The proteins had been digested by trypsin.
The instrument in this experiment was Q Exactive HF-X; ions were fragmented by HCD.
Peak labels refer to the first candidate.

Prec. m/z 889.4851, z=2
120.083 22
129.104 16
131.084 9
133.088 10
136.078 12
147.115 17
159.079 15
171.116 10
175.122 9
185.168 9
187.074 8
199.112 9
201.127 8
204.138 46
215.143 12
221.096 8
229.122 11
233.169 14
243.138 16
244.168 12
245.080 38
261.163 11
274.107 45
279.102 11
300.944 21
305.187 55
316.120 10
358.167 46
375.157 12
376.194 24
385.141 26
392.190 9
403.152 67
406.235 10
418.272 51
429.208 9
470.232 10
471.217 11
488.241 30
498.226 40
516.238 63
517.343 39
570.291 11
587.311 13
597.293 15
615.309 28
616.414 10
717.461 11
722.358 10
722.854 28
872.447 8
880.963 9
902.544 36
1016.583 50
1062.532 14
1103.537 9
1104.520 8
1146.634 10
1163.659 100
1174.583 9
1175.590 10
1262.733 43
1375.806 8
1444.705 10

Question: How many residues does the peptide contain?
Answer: The peptide is 17 residues long.

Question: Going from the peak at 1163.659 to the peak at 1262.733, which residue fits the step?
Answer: Delta = 99.074; match: valine (V) (residue mass 99.068).

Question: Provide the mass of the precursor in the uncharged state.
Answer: That works out to 1776.956 Da: (m/z − 1.00728) × 2.

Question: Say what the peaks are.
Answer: 147.115 y1+ +K, 204.138 y2+ +G, 305.187 y3+ +T, 418.272 y4+ +L, 517.343 y5+ +V, 616.414 y6+ +V, 717.461 y7+ +T, 902.544 y9+ +GQ, 1016.583 y10+ +N, 1163.659 y11+ +F, 1262.733 y12+ +V, 1375.806 y13+ +L, 159.079 b2+ +SA, 274.107 b3+ +D, 403.152 b4+ +E, 516.238 b5+ +L, 615.309 b6+ +V, 129.104 y1-H2O+, 1146.634 y11-NH3+, 385.141 b4-H2O+, 498.226 b5-H2O+, 597.293 b6-H2O+, 131.084 a2+, 375.157 a4+, 488.241 a5+, 587.311 a6+, 880.963 prec-NH3++, 187.074 int AD, 201.127 int TV, 215.143 int LT, 243.138 int EL, 245.080 int DE, 316.120 int ADE, 358.167 int DEL, 429.208 int ADEL, 120.083 imm F

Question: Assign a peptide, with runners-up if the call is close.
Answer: SADELVFNGQTVVLTGK
How sure: 99%

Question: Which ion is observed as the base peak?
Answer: That's y11+ at m/z 1163.659, in other words the last 11 residues (FNGQTVVLTGK), charge 1+.